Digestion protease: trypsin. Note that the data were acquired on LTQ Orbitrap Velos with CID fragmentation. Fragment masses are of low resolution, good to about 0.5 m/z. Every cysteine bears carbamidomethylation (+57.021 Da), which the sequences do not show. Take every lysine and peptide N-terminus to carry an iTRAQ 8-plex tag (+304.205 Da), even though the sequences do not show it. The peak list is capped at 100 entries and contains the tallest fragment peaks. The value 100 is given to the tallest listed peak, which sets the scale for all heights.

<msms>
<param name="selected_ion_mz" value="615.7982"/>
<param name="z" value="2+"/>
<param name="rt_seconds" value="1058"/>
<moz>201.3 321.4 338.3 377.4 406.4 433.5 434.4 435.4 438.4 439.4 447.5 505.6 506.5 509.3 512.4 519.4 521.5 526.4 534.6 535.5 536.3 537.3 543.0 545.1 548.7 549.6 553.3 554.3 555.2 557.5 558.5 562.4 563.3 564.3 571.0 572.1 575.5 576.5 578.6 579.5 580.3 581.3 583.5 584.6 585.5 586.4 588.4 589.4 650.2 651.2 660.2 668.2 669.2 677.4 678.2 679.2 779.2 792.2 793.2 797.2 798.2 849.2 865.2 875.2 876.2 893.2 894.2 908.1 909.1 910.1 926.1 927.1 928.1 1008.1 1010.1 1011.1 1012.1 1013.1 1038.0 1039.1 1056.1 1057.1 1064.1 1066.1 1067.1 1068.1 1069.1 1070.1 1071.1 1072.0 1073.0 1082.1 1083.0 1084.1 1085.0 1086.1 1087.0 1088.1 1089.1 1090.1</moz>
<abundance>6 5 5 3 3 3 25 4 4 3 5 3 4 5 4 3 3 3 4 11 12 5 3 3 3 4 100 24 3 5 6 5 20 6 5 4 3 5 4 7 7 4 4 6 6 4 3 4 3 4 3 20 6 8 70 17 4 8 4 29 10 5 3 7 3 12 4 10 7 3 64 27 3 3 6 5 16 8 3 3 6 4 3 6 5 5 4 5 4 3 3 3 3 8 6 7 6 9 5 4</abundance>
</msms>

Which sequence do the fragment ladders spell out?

The precursor, m/z 615.7982 with charge state 2+, has neutral mass 1229.582 Da.

y series, read from the C-terminus, beginning at water plus a proton (19.018):
y 553.3: +534.3 = unidentified residues
y 668.2: +114.9 = D
y 797.2: +129.0 = E
Beyond the last y ion, up to the whole peptide (MH+): 433.4 = E with the terminal +304.21

b-ion ladder, read starting at the N-terminus, from a single proton (1.007):
b1 434.4: +433.4 = E with the terminal +304.21
b2 563.3: +128.9 = E
b3 678.2: +114.9 = D
b4 792.2: +114.0 = N
b5 893.2: +101.0 = T
Step from the last b ion to MH+ less water: 319.4 = a gap, perhaps R + Y

From these steps alone: EEDNT[319.4].

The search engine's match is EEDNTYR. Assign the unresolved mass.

Gap 319.4 -> YR (319.164)
Whole peptide: calculated 1229.583 Da, measured 1229.582.

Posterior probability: 99%
Fragment annotation: b1 at 434.4 | b1 isotope at 435.4 | y4 at 553.3 | y4 isotope at 554.3 | b2 at 563.3 | b2 isotope at 564.3 | y5-17 at 651.2 | b3-18 at 660.2 | y5 at 668.2 | y5 isotope at 669.2 | b3 at 678.2 | b3 isotope at 679.2 | b4 at 792.2 | b4 isotope at 793.2 | y6 at 797.2 | y6 isotope at 798.2 | b5 at 893.2 | b5 isotope at 894.2